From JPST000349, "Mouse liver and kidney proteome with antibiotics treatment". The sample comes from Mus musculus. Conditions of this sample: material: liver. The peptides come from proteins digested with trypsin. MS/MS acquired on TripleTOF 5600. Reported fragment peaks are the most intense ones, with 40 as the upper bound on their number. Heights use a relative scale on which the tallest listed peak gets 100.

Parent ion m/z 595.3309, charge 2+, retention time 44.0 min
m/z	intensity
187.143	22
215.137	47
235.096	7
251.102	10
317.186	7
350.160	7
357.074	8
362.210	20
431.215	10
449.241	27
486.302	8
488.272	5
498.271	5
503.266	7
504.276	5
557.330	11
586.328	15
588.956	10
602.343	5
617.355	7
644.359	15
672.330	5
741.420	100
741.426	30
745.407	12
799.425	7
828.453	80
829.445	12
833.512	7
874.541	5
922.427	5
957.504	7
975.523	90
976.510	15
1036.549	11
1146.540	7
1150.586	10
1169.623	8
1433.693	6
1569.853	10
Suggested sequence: TLFSPSALPTR
Posterior probability: 0.99
Alternative assignments: none
Mods: none
Calculated monoisotopic mass: 1188.6503 Da
Explained intensity: 54%
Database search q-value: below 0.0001
Species: Mus musculus
Precursor neutral mass: 1188.647 Da
Order not shown by the fragments: T1-L2, P5-S6, L8-R11
Ion assignments:
187.143	22	a2
215.137	47	b2
235.096	7	?
251.102	10	?
317.186	7	?
350.160	7	?
357.074	8	?
362.210	20	b3
431.215	10	?
449.241	27	b4
486.302	8	y4
488.272	5	y9^2+
498.271	5	?
503.266	7	?
504.276	5	?
557.330	11	y5
586.328	15	p-H2O^2+
588.956	10	?
602.343	5	?
617.355	7	?
644.359	15	?
672.330	5	?
741.420	100	?
741.426	30	y7
745.407	12	?
799.425	7	b8-H2O
828.453	80	y8
829.445	12	?
833.512	7	?
874.541	5	?
922.427	5	?
957.504	7	y9-H2O
975.523	90	y9
976.510	15	?
1036.549	11	?
1146.540	7	?
1150.586	10	?
1169.623	8	?
1433.693	6	?
1569.853	10	?